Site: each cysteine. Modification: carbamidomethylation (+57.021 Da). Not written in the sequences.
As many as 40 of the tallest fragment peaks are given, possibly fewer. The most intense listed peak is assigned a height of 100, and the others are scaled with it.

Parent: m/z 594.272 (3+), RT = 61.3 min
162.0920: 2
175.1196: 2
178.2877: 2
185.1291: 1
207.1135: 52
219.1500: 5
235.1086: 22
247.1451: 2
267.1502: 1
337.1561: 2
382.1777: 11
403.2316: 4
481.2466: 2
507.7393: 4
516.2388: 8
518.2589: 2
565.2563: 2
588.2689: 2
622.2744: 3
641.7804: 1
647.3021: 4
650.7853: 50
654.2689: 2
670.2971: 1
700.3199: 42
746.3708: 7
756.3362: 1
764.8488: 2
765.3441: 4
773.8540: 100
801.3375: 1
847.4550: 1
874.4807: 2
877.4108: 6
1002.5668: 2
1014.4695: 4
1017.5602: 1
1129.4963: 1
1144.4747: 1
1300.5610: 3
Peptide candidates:
  SFFVGNDHMVEDVER	99%
Monoisotopic mass: 1779.7886 Da; Matched intensity: 94%; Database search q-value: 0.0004; Species: Escherichia coli; Precursor neutral mass: 1779.794 Da
Annotation:
m/z 175.1196: y1
m/z 207.1135: a2
m/z 219.1500: internal FV-28
m/z 235.1086: b2
m/z 247.1451: internal FV
m/z 382.1777: b3
m/z 403.2316: y3
m/z 481.2466: b4
m/z 507.7393: y8^2
m/z 516.2388: y13^3
m/z 518.2589: y4
m/z 565.2563: y9^2
m/z 588.2689: precursor-18^3
m/z 622.2744: y10^2
m/z 641.7804: y11-18^2
m/z 647.3021: y5
m/z 650.7853: y11^2
m/z 700.3199: y12^2
m/z 746.3708: y6
m/z 764.8488: y13-18^2
m/z 765.3441: y13-17^2
m/z 773.8540: y13^2
m/z 877.4108: y7
m/z 1014.4695: y8
m/z 1129.4963: y9
m/z 1300.5610: y11

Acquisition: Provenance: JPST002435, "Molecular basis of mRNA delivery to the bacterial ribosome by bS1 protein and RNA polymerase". The biological source of the sample is Escherichia coli. Recorded for this sample: fraction: peptide SEC fraction 11. The proteins underwent trypsin digestion. Spectra were recorded on Orbitrap Fusion Lumos using HCD fragmentation.